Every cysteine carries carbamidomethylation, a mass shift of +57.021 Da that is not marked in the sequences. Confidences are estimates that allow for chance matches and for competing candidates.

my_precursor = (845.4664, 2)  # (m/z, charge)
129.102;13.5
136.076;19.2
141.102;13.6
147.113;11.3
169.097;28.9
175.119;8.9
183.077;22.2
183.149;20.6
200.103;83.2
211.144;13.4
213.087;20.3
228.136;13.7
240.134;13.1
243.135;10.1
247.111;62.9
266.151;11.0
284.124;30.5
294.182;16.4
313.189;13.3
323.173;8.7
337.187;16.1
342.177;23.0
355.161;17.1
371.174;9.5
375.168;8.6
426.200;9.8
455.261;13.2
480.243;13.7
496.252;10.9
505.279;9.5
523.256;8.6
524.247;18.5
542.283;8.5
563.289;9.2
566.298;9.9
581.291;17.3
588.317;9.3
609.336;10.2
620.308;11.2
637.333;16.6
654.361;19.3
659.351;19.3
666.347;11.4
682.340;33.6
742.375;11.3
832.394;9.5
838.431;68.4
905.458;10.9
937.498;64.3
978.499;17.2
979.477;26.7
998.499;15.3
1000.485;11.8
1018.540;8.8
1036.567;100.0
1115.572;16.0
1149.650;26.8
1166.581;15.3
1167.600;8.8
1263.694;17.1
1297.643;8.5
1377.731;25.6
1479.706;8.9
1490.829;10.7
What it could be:
#1 AQINNIVVGVTTGFEK [90%]
PTMs: none; Calculated monoisotopic mass: 1688.9097 Da; Share of listed intensity explained: 50%; Order taken from the database: A1-Q2, G9-V10, G13-E15
Ions assigned: {"147.113": "y1", "480.243": "y4", "581.291": "y5", "682.340": "y6", "838.431": "y8", "937.498": "y9", "1036.567": "y10", "1149.650": "y11", "1263.694": "y12", "1377.731": "y13", "1490.829": "y14", "200.103": "b2", "313.189": "b3", "654.361": "b6", "129.102": "y1-H2O", "183.077": "b2-NH3", "524.247": "b5-NH3", "637.333": "b6-NH3", "228.136": "internal IN", "342.177": "internal INN", "455.261": "internal INNI"}

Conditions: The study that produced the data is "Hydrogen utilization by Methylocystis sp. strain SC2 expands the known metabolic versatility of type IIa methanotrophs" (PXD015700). The sample was taken from Methylocystis hydrogenophila. Sample conditions: strain: SC2; material: cells. Protease: trypsin. The data come from Q Exactive.